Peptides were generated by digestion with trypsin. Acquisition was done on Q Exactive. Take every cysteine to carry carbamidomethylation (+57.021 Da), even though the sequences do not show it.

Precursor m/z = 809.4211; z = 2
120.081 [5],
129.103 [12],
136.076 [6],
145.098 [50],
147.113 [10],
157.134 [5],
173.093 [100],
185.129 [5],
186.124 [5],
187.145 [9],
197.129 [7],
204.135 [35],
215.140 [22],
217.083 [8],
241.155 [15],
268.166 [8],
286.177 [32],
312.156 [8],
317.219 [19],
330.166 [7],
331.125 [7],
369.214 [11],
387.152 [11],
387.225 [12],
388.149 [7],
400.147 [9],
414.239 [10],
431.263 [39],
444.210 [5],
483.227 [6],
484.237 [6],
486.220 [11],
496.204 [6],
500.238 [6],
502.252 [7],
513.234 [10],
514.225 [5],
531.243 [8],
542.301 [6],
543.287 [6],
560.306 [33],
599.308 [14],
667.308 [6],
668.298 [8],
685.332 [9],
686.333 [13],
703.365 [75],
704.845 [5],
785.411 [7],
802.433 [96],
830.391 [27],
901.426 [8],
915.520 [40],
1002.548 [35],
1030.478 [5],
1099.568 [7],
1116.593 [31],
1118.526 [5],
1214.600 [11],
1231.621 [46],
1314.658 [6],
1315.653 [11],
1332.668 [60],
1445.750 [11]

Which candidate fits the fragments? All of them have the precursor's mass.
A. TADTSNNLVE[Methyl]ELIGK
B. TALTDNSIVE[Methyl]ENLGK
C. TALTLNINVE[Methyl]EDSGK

TALTDNSIVE[Methyl]ENLGK, candidate B. Matches among the b and y ions: 5 for A, 17 for B and 9 for C.

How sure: 0.90
Peak assignments: y1-H2O at 129.103, a2 at 145.098, y1 at 147.113, int. AL-CO at 157.134, b2 at 173.093, int. AL at 185.129, y2-H2O at 186.124, int. LT-CO at 187.145, int. LT-H2O at 197.129, y2 at 204.135, int. LT at 215.140, int. TD at 217.083, b3-H2O at 268.166, b3 at 286.177, int. LTD-H2O at 312.156, y3 at 317.219, int. LTD at 330.166, int. TDN at 331.125, b4-H2O at 369.214, int. E[Methyl]EN at 387.152, b4 at 387.225, y4-NH3 at 414.239, y4 at 431.263, int. LTDN at 444.210, b5-H2O at 484.237, int. VE[Methyl]EN at 486.220, int. E[Methyl]ENL at 500.238, b5 at 502.252, y5-H2O at 542.301, y5 at 560.306, y6-NH3 at 686.333, y6 at 703.365, y7-NH3 at 785.411, y7 at 802.433, y8 at 915.520, y9 at 1002.548, y10-NH3 at 1099.568, y10 at 1116.593, y11-NH3 at 1214.600, y11 at 1231.621, y12-H2O at 1314.658, y12-NH3 at 1315.653, y12 at 1332.668, y13 at 1445.750